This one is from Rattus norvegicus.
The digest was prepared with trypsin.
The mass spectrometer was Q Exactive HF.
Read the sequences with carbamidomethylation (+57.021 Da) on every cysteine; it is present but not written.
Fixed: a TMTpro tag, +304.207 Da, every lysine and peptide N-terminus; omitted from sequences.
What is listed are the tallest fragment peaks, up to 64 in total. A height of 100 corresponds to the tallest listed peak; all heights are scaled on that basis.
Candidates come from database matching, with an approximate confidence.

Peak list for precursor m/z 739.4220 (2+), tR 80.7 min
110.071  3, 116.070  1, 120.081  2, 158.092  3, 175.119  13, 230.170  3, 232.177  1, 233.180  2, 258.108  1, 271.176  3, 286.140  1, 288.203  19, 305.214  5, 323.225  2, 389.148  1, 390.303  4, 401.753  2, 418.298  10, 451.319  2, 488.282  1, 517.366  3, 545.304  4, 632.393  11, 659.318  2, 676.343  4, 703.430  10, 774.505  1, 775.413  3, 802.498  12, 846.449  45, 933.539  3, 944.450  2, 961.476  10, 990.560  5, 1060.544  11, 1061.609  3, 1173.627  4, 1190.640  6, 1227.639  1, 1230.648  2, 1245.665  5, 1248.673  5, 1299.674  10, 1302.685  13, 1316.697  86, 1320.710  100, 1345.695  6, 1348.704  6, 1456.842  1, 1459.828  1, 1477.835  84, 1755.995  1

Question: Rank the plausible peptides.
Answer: LVDAVMGAEIR (confidence 99%)

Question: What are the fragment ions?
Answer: y1 (175.119), y2 (288.203), y4 (488.282), y5 (545.304), y6 (676.343), y7 (775.413), y8 (846.449), y9 (961.476), y10 (1060.544), b1 (418.298), b2 (517.366), b3 (632.393), b4 (703.430), b5 (802.498), b6 (933.539), b7 (990.560), b9 (1190.640), y1-NH3 (158.092), y2-NH3 (271.176), y6-NH3 (659.318), y9-NH3 (944.450), a1 (390.303), a5 (774.505), precursor (1477.835), int. GAE (258.108), int. VDA (286.140), int. MGAE (389.148), tag ion (305.214)

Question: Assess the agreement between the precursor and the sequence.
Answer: With a calculated m/z of 739.4220, the error comes to 0.0 ppm.

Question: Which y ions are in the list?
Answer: y1, y2, y4, y5, y6, y7, y8, y9 and y10.